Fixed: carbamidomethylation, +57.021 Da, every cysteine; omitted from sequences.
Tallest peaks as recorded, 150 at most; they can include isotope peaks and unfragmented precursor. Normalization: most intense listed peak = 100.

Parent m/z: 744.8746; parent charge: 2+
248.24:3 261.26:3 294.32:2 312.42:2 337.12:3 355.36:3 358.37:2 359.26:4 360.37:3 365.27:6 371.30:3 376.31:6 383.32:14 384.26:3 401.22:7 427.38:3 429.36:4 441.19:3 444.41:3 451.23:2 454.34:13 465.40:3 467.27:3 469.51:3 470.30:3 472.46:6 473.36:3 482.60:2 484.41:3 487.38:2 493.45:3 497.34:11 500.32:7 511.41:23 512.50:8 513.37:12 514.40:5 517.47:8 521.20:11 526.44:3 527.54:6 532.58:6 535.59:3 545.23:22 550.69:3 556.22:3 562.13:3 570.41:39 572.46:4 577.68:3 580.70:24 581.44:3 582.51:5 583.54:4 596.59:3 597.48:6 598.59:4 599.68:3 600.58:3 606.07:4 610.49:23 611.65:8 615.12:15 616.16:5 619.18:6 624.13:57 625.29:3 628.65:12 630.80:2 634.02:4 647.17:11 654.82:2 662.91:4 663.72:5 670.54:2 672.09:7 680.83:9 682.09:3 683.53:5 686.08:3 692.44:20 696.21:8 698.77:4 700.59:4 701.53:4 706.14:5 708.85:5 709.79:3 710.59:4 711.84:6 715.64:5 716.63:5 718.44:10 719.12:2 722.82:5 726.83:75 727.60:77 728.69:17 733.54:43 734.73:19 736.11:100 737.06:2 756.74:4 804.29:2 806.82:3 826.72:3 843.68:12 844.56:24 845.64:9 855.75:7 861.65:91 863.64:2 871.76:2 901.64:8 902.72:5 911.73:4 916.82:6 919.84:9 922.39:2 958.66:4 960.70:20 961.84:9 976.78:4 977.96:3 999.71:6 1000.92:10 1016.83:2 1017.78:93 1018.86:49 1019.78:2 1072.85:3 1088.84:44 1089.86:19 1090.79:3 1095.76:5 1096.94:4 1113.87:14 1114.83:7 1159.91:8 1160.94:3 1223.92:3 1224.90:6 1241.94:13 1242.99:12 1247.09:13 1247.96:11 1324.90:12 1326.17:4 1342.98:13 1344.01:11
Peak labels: 248.24 y2, 376.31 y3, 513.37 y4, 570.41 y5, 733.54 y6, 861.65 y7, 960.70 y8, 1017.78 y9, 1088.84 y10, 545.23 y10++, 1159.91 y11, 580.70 y11++, 624.13 y12++, 680.83 y13++, 472.46 b5, 628.65 b7, 756.74 b8, 919.84 b9, 976.78 b10, 1113.87 b11, 1241.94 b12, 843.68 y7-H2O, 844.56 y7-NH3, 999.71 y9-H2O, 312.42 b3-H2O, 383.32 b4-H2O, 454.34 b5-H2O, 511.41 b6-H2O, 610.49 b7-H2O, 901.64 b9-H2O, 958.66 b10-H2O, 1095.76 b11-H2O, 1324.90 b13-H2O, 1342.98 b13 or y13-NH3, 736.11 parent-H2O++, 384.26 b4-H2O M+1, 512.50 b6-H2O M+1, 514.40 y4 M+1, 611.65 b7-H2O M+1, 734.73 y6 M+1, 845.64 y7-NH3 M+1, 961.84 y8 M+1, 977.96 b10 M+1, 1018.86 y9 M+1, 1089.86 y10 M+1, 1096.94 b11-H2O M+1, 1114.83 b11 M+1, 1160.94 y11 M+1, 1242.99 b12 M+1
Match: ELSAAGVQYGHQTK, probability 0.99
Theoretical neutral mass: 1487.7369 Da
Explained intensity: 60%
Precursor neutral mass: 1487.735 Da
Cleavage: one end was not made by the enzyme

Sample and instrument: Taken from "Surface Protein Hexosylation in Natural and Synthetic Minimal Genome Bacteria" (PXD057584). The study covers Mycoplasmoides genitalium G37 and Mycoplasma mycoides subsp. capri str. GM12. Stationary-phase cells grown in SP4 with maltose, PBS-washed, osmotically lysed, membranes pelleted at 36,000 x g; Rapigest, reduction/alkylation, trypsin/Lys-C digest, C18 cleanup; nanoLC C18 on Orbitrap Velos Pro, top-18 CID DDA. Sample details: strain: JCVI-Syn3A; material: membrane-enriched cell fraction; genotype: synthetic minimal genome; medium: SP4 medium with 3 mg/mL maltose; time: stationary phase; extract: trypsin/Lys-C digest, C18 cleanup. For digestion, trypsin was used. The instrument was LTQ Orbitrap Velos Pro. Low-resolution MS/MS; allow 0.5 m/z on fragment masses.